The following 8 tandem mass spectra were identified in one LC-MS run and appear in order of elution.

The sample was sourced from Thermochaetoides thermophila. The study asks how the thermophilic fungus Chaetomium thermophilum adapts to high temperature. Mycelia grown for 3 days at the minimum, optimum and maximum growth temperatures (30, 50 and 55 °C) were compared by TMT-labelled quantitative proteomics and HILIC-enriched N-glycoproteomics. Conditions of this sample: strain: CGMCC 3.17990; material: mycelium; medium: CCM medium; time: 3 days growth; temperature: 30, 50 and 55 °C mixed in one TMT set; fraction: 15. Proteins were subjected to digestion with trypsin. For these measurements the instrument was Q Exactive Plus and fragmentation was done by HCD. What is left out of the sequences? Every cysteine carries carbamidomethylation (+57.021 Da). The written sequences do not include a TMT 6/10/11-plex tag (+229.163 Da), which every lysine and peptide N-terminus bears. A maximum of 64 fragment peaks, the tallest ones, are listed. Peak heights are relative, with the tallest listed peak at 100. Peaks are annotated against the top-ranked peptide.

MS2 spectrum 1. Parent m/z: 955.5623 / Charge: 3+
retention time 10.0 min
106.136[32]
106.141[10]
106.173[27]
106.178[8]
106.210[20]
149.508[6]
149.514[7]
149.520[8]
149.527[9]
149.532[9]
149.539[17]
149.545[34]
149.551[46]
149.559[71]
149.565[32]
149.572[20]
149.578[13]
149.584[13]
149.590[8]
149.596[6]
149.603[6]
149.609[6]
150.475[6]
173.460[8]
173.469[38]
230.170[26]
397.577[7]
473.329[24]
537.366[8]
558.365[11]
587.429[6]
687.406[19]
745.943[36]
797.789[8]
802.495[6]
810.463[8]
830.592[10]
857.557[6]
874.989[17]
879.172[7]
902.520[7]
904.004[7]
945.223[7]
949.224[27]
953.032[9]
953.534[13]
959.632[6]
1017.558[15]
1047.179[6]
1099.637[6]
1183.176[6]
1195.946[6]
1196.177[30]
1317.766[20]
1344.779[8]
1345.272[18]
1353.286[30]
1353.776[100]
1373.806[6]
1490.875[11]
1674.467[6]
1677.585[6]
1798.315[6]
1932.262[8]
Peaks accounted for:
b8^2+: 745.943
b14^2+: 1196.177
prec-18^3+: 949.224
cleaved tag: 230.170
y2: 473.329
y8^2+: 687.406
b10^2+: 874.989
b13^2+: 1017.558
b12^2+ M+1: 953.534
y6^2+: 558.365
b8: 1490.875
y3: 830.592
b12^2+: 953.032
b9^2+: 810.463
b3^2+: 537.366
y8: 1373.806
y4: 959.632
b1: 587.429
Match: KKEGSASDEEGVEKPK selected as M+1
Estimated confidence: 99%
Next best: none close
Source protein: Meiotic expression up-regulated protein 6 PH domain-containing protein (CTHT_0073550, G0SHV9)
Organism: Chaetomium thermophilum

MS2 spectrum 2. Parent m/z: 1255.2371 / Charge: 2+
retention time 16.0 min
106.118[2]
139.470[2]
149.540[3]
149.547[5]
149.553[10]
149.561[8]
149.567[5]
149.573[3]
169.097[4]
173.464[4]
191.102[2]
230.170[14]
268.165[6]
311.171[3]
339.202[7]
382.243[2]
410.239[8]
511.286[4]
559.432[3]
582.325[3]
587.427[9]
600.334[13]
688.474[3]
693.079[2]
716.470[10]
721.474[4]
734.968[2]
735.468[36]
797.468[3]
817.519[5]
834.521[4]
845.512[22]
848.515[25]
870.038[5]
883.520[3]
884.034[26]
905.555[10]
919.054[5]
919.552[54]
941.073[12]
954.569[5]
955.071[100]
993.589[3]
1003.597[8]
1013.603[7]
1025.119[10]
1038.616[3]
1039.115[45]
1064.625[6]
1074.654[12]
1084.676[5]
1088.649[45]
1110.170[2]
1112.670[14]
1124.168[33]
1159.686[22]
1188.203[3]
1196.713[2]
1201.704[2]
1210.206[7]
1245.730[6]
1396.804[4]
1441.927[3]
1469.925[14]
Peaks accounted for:
b12^2+: 955.071
b11^2+: 919.552
b14^2+: 1039.115
b15^2+: 1088.649
b16^2+: 1124.168
b10^2+: 884.034
b9^2+: 848.515
b3: 845.512
b17^2+: 1159.686
b7: 1469.925
b6: 1112.670
cleaved tag: 230.170
y7: 600.334
b2: 716.470
b1: 587.427
int. PAVAA: 410.239
b13^2+: 1003.597
int. APAV: 339.202
b18^2+: 1210.206
b5: 1013.603
prec-18^2+: 1245.730
int. PAV: 268.165
a3: 817.519
a6: 1084.676
int. PA: 169.097
y13: 1396.804
int. PAVAAT: 511.286
y7-18: 582.325
int. AAAP: 311.171
a1: 559.432
a2: 688.474
a7: 1441.927
y2: 191.102
b18-17^2+: 1201.704
Match: KEEPAVKPEAAAPAVAATA selected as M+1
Estimated confidence: 99%
Next best: none close
Source protein: Meiotic expression up-regulated protein 6 PH domain-containing protein (CTHT_0073550, G0SHV9)
Organism: Chaetomium thermophilum

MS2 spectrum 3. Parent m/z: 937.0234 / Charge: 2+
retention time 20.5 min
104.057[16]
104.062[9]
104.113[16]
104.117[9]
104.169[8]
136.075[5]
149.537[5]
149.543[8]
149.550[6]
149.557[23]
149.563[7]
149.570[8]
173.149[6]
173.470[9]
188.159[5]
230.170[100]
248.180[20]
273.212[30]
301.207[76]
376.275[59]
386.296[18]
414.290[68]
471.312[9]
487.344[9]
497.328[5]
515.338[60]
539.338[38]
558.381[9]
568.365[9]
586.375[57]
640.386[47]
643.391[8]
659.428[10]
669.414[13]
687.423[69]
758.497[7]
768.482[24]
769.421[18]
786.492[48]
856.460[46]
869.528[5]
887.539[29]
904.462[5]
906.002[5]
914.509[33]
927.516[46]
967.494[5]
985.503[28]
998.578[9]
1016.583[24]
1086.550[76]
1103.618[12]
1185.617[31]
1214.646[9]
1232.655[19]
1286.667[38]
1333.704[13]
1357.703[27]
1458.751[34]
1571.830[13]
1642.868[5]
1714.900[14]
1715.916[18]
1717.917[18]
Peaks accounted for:
cleaved tag: 230.170
y7: 1086.550
b1: 301.207
b5: 687.423
b2: 414.290
b3: 515.338
y1: 376.275
b4: 586.375
b6: 786.492
y3: 640.386
prec-18^2+: 927.516
y5: 856.460
y9: 1286.667
y2: 539.338
y11: 1458.751
y8: 1185.617
a1: 273.212
b7: 887.539
y6: 985.503
y10: 1357.703
b6-18: 768.482
b8: 1016.583
b10: 1232.655
y4: 769.421
a2: 386.296
b5-18: 669.414
b11: 1333.704
y12: 1571.830
b9: 1103.618
a5: 659.428
b8-18: 998.578
a3: 487.344
b4-18: 568.365
b10-18: 1214.646
a4: 558.381
a6: 758.497
Imm-Y: 136.075
b3-18: 497.328
b7-18: 869.528
y6-18: 967.494
Match: ALTATVTESETYK selected as M+1
Estimated confidence: 99%
Next best: none close
Source protein: Meiotic expression up-regulated protein 6 PH domain-containing protein (CTHT_0073550, G0SHV9)
Organism: Chaetomium thermophilum

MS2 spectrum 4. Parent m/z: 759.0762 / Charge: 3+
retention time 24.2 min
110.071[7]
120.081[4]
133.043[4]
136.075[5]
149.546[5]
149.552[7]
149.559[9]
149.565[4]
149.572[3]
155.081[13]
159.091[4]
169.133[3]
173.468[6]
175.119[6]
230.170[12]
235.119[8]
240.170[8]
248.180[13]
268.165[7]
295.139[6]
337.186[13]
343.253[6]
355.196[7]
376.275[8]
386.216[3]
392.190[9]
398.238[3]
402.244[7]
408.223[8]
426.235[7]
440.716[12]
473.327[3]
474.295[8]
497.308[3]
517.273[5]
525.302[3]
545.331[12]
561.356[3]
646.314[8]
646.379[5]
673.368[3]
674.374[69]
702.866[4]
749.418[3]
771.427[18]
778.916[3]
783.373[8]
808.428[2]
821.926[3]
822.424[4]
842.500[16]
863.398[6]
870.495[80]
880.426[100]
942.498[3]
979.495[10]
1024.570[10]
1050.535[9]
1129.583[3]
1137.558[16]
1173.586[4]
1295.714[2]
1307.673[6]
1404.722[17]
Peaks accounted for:
y7: 880.426
b6: 870.495
b4: 674.374
b5: 771.427
y13: 1404.722
y10: 1137.558
a6: 842.500
int. PG: 155.081
y7^2+: 440.716
b3: 545.331
cleaved tag: 230.170
y8: 979.495
b8: 1024.570
y9: 1050.535
y6^2+: 392.190
y5: 646.314
y6: 783.373
int. PH: 235.119
b2: 474.295
y3: 402.244
int. PGIS: 355.196
Imm-H: 110.071
int. PGISA: 426.235
int. PGI: 268.165
y1: 175.119
b1: 343.253
y7-17: 863.398
y12: 1307.673
a4: 646.379
y4: 517.273
y13^2+: 702.866
int. PGISAV: 525.302
b11: 1295.714
Match: LMAEPVPGISAVPHEDNLR selected as M+1
Estimated confidence: 99%
Next best: none close
Source protein: E2 ubiquitin-conjugating enzyme (CTHT_0013270, G0S1E1)
Organism: Chaetomium thermophilum

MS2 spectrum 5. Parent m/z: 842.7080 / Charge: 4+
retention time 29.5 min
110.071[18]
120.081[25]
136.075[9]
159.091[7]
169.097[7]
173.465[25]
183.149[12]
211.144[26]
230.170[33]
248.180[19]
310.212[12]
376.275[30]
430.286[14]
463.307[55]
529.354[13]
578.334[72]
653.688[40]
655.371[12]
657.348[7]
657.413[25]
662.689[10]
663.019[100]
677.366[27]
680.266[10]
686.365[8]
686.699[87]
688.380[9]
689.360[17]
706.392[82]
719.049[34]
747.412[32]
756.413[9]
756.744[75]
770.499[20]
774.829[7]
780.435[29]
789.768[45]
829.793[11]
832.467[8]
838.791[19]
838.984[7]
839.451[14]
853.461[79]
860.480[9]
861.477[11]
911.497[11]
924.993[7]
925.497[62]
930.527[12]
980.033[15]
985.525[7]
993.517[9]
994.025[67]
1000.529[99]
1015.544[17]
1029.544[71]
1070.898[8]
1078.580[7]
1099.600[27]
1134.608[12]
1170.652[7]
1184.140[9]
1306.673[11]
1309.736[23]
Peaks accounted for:
b14^3+: 663.019
y6: 1000.529
b15^3+: 686.699
y4: 706.392
y5: 853.461
b17^3+: 756.744
y3: 578.334
b15^2+: 1029.544
b14^2+: 994.025
b13^2+: 925.497
y2: 463.307
b18^3+: 789.768
b16^3+: 719.049
cleaved tag: 230.170
y1: 376.275
y7: 1099.600
int. PL: 211.144
Imm-F: 120.081
b4: 657.413
y9: 1309.736
b5: 770.499
b19^3+: 838.791
Imm-H: 110.071
y4-17: 689.360
b2: 430.286
b3: 529.354
int. PLV: 310.212
b6: 930.527
y9^2+: 655.371
int. PL-28: 183.149
b8: 1134.608
b10: 1306.673
b18^2+: 1184.140
y4-18: 688.380
b11^2+: 832.467
int. AP: 169.097
Match: TVVQLCFGGDKGEHAPLVFFQDSK selected as M+1
Estimated confidence: 99%
Next best: none close
Source protein: Cyclin dependent-like protein (CTHT_0002560, G0RZD3)
Organism: Chaetomium thermophilum

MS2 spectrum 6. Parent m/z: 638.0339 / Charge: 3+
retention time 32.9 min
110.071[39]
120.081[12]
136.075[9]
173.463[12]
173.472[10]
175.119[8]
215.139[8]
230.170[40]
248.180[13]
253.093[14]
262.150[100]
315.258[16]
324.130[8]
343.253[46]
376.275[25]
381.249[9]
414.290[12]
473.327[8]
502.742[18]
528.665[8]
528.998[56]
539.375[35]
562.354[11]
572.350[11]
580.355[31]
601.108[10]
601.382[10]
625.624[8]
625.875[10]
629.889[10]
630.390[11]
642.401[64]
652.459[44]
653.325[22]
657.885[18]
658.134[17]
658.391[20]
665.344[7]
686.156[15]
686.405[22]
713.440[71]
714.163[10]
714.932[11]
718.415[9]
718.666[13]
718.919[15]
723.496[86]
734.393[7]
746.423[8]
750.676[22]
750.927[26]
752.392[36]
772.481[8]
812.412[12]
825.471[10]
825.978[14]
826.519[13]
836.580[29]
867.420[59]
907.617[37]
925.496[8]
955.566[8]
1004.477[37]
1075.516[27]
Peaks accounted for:
y2: 262.150
b5: 723.496
y7: 867.420
b1: 343.253
b4: 652.459
cleaved tag: 230.170
Imm-H: 110.071
b7: 907.617
y8: 1004.477
y6: 752.392
b3: 539.375
b9^2+: 580.355
b6: 836.580
y9: 1075.516
y5: 653.325
y8^2+: 502.742
a1: 315.258
int. HD: 253.093
b13^2+ M+1: 825.978
b10^2+ M+1: 630.390
b10^2+: 629.889
b13^2+: 825.471
int. PVLA: 381.249
Imm-Y: 136.075
y1: 175.119
int. AHD: 324.130
Match: IPVLAIAHDVYLDSR selected as M+1
Estimated confidence: 99%
Next best: none close
Source protein: GST N-terminal domain-containing protein (CTHT_0051910, G0SDI5)
Organism: Chaetomium thermophilum

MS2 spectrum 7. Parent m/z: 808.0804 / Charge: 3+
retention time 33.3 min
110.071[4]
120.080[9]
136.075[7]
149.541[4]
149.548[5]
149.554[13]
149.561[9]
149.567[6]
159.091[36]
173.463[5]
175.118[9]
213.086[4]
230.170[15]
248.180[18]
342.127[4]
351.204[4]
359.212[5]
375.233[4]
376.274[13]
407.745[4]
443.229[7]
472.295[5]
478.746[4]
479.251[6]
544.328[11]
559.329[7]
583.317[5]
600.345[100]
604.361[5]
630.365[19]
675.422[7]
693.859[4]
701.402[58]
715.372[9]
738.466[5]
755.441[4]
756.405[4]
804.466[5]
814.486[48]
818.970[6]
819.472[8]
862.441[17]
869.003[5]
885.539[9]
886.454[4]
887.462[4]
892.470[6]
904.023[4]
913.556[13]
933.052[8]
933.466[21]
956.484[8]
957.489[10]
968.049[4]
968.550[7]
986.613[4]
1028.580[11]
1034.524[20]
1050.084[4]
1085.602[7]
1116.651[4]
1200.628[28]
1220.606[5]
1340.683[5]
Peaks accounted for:
y5: 600.345
b5: 701.402
b6: 814.486
Imm-W: 159.091
b10: 1200.628
y9: 1034.524
b4: 630.365
y7: 862.441
cleaved tag: 230.170
b7: 913.556
b8: 1028.580
y6: 715.372
Imm-F: 120.080
y1: 175.118
b3: 559.329
b9: 1085.602
b1: 359.212
b2: 472.295
y10: 1220.606
y5-17: 583.317
int. DP: 213.086
y3: 375.233
Match: ELSAALVN(deam)GDWTAFDPQTVR selected as M+2
Estimated confidence: 90%
Next best: none close
Source protein: Putative calcium ion binding protein (CTHT_0009800, G0S0F1)
Organism: Chaetomium thermophilum

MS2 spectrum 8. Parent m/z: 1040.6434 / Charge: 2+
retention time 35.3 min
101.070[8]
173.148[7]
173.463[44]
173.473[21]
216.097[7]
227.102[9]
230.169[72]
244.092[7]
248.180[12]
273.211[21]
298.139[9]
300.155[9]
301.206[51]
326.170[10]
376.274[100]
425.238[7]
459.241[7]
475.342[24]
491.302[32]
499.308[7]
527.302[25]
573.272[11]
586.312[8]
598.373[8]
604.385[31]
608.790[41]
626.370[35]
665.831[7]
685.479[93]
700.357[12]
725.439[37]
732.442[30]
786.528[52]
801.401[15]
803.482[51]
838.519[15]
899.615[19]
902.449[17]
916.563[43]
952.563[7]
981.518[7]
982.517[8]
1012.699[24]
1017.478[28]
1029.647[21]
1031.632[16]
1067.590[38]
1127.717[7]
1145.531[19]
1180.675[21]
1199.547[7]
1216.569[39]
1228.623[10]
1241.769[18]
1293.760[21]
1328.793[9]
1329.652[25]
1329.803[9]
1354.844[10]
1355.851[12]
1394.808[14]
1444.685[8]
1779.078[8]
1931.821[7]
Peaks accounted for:
y1: 376.274
y4: 685.479
cleaved tag: 230.169
y5: 786.528
b1: 301.206
b8: 1067.590
b5: 725.439
b4: 626.370
b3: 527.302
y7: 1012.699
y2: 475.342
b10: 1293.760
a1: 273.211
b9: 1180.675
y6: 899.615
y9: 1241.769
prec-17^2+: 1031.632
b6: 838.519
b11: 1394.808
y10 M+1: 1355.851
y10: 1354.844
int. PEV: 326.170
int. PE: 227.102
a4: 598.373
y14: 1779.078
int. PEVV: 425.238
y8: 1127.717
b7: 952.563
a3: 499.308
Match: APEVVLNDLITPLVK selected as M+1
Estimated confidence: 99%
Next best: none close
Source protein: Ribosomal protein L19 (CTHT_0047080, G0S9T3)
Organism: Chaetomium thermophilum